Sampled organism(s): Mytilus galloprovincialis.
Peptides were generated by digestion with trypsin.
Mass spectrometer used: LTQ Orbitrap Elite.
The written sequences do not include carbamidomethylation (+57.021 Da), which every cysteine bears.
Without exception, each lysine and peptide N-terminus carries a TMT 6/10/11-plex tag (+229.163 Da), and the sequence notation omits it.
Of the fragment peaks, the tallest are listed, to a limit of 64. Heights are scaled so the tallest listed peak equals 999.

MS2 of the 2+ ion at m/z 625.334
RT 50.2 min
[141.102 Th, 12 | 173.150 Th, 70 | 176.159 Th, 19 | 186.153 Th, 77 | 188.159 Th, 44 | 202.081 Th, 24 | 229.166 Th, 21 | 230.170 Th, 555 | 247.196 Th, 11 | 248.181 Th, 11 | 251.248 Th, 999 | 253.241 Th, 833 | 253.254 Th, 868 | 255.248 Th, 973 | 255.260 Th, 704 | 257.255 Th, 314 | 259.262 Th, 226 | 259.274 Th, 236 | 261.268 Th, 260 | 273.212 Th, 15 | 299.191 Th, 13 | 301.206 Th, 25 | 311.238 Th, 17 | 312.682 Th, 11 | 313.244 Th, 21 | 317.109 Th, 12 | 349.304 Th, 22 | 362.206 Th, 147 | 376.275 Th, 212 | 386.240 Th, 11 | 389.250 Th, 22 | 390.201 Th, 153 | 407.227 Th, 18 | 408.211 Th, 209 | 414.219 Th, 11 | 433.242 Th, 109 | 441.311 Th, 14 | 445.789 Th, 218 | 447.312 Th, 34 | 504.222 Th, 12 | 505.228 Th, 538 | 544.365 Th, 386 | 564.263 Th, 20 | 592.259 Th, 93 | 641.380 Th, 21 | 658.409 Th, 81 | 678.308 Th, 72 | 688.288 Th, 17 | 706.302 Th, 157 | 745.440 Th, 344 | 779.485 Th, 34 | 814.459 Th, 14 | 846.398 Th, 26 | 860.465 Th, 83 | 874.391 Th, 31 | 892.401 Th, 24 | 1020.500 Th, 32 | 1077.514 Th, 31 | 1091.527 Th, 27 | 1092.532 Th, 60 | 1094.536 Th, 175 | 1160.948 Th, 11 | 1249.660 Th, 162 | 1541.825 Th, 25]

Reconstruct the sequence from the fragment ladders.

The precursor, m/z 625.334 with charge state 2+, has neutral mass 1248.653 Da.

y series | from C-terminus | start H2O + H+ (19.018):
y1 376.275: +357.257 = K(+229.16)
y2 447.312: +71.037 = A
y3 544.365: +97.053 = P
y4 658.409: +114.044 = N
y5 745.440: +87.031 = S
y6 860.465: +115.025 = a mass that would fit D
The gap from the last y ion to the whole peptide (MH+) is 389.20, which corresponds to C(+57.02) with the terminal +229.16

For the b series, read from the N-terminus and start from a proton (1.007):
b1 390.201: +389.194 = C(+57.02) with the terminal +229.16
b2 505.228: +115.027 = a mass that would fit D
b3 592.259: +87.031 = S
b4 706.302: +114.043 = N
b6 874.391: +168.089 = a gap consistent with A + P
Final b -> MH+ less water: 357.26 = K(+229.16)

Result: C<gap 115.027>SNPAK, incomplete where a mass is shown.

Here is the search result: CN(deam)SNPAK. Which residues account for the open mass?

N(deam) weighs 115.027, for the gap of 115.027.
Whole peptide: calculated 1248.654 Da, measured 1248.653.

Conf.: 99%
Fragment ions:
230.170 whole tag
505.228 b2
544.365 y3
745.440 y5
376.275 y1
1249.660 precursor
706.302 b4
390.201 b1
362.206 a1
592.259 b3
860.465 y6
658.409 y4
678.308 a4
447.312 y2
874.391 b6
846.398 a6
641.380 y4-NH3
564.263 a3
688.288 b4-H2O
317.109 int(N(deam)SN)